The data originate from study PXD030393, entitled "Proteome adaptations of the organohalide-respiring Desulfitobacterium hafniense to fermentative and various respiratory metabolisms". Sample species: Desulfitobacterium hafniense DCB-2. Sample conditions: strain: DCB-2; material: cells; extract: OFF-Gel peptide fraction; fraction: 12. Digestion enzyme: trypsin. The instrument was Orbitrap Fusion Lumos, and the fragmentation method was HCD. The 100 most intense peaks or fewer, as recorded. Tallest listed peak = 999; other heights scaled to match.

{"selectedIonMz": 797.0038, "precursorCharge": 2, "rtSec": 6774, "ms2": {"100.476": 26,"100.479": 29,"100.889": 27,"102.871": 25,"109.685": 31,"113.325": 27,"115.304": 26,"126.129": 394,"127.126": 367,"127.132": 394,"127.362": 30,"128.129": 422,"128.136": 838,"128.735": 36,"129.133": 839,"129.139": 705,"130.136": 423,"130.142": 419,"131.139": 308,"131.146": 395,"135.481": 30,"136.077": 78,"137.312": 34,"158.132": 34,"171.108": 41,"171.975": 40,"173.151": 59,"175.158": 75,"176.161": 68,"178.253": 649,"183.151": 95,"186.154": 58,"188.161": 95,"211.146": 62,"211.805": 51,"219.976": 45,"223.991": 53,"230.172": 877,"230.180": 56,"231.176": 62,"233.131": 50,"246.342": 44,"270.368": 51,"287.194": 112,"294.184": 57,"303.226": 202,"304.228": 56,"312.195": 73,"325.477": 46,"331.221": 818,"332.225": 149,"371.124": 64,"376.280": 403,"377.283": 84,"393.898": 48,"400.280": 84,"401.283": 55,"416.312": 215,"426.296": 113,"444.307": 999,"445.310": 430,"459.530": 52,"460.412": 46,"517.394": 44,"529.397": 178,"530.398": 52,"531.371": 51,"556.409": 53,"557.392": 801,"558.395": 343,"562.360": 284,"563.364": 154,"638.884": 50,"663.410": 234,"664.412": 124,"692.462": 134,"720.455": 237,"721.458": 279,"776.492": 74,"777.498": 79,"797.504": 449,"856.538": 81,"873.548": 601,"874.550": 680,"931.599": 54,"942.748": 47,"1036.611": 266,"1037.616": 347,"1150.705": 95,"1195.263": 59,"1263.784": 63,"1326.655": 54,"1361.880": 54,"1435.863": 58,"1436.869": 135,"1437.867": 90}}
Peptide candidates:
- [+229.1629]-TLIYPLTWK[+229.1629] | high
Molecular formula: C73[13C]8H127N13[15N]2O17 | Calculated mass: 1591.9743 Da | Intensity explained: 73% | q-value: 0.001 | From protein: 60 kDa inner membrane insertion protein (Dhaf_4959, B8G0L5) | Location: 40-48 | Protein's organism: Desulfitobacterium hafniense
Assignments:
126.129 → reporter
127.126 → reporter
127.132 → reporter
128.129 → reporter
128.136 → reporter
129.133 → reporter
129.139 → reporter
130.136 → reporter
130.142 → reporter
131.139 → reporter
131.146 → reporter
136.077 → immonium Y
183.151 → internal-PL-CO
211.146 → internal-PL
230.172 → whole tag
231.176 → whole tag iso1
294.184 → internal-PLT-H2O
303.226 → a1
304.228 → a1 iso1
312.195 → internal-PLT
331.221 → b1
332.225 → b1 iso1
376.280 → y1
377.283 → y1 iso1
416.312 → a2
426.296 → b2-H2O
444.307 → b2
445.310 → b2 iso1
529.397 → a3
530.398 → a3 iso1
557.392 → b3
558.395 → b3 iso1
562.360 → y2
563.364 → y2 iso1
663.410 → y3
664.412 → y3 iso1
692.462 → a4
720.455 → b4
776.492 → y4
873.548 → y5
1036.611 → y6